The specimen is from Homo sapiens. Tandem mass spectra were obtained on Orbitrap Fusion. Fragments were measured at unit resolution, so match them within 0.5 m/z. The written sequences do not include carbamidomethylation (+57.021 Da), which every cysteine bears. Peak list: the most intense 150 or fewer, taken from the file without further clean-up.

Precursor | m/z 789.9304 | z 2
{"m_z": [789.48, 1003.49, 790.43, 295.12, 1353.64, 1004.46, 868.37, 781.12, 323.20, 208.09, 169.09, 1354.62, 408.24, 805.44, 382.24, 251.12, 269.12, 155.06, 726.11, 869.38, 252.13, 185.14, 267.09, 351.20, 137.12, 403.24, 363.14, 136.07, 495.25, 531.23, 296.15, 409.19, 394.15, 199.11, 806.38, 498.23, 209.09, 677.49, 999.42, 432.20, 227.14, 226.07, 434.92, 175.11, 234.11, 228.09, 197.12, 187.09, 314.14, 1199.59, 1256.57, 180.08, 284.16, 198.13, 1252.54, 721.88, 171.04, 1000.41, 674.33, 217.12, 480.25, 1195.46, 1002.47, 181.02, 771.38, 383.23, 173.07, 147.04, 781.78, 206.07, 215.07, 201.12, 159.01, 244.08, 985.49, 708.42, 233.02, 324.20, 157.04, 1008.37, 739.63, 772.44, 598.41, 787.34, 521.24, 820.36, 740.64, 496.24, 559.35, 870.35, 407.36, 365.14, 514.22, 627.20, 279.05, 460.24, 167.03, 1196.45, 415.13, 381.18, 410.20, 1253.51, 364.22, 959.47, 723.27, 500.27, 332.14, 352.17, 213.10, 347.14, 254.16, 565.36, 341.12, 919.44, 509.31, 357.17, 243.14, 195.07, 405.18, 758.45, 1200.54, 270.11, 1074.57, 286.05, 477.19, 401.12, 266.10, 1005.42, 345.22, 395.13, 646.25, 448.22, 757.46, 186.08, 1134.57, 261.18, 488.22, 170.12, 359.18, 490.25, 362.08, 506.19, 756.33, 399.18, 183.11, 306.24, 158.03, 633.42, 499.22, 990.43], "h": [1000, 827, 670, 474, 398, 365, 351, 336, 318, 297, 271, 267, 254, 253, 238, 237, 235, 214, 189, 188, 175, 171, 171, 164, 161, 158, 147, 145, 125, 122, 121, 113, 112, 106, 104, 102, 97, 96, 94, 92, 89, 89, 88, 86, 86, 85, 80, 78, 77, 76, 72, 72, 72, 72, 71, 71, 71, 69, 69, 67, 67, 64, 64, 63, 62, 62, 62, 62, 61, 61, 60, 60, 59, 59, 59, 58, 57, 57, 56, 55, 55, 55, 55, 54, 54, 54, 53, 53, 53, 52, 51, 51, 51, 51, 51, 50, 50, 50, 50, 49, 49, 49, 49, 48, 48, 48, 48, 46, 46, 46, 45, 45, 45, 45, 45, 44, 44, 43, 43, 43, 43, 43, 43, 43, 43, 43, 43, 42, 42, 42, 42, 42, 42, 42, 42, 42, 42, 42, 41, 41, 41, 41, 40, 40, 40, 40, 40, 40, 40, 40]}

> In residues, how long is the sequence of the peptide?
15 residues.

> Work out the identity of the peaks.
185.14 y1 +R(+10.01), 314.14 y2 +E, 401.12 y3 +S, 498.23 y4 +P, 708.42 y6 +PL, 805.44 y7 +P, 403.24 y7^2, 1003.49 y9 +PT, 1199.59 y11 +PV, 1256.57 y12 +G, 1353.64 y13 +P, 677.49 y13^2, 726.11 y14^2 +P, 226.07 b2 +QP, 323.20 b3 +P, 477.19 b5 +GP, 480.25 y4-H2O, 985.49 y9-H2O, 208.09 b2-H2O, 306.24 b3-NH3, 362.08 b4-H2O, 363.14 b4-NH3, 460.24 b5-NH3, 559.35 b6-NH3, 756.33 b8-H2O, 757.46 b8-NH3, 295.12 a3, 781.12 precursor-H2O^2, 364.22 b4-NH3 isotope, 499.22 y4 isotope, 806.38 y7 isotope, 1004.46 y9 isotope, 1200.54 y11 isotope, 1354.62 y13 isotope

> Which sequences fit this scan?
QPPGPVPTPPLPSER(+10.01) (99%)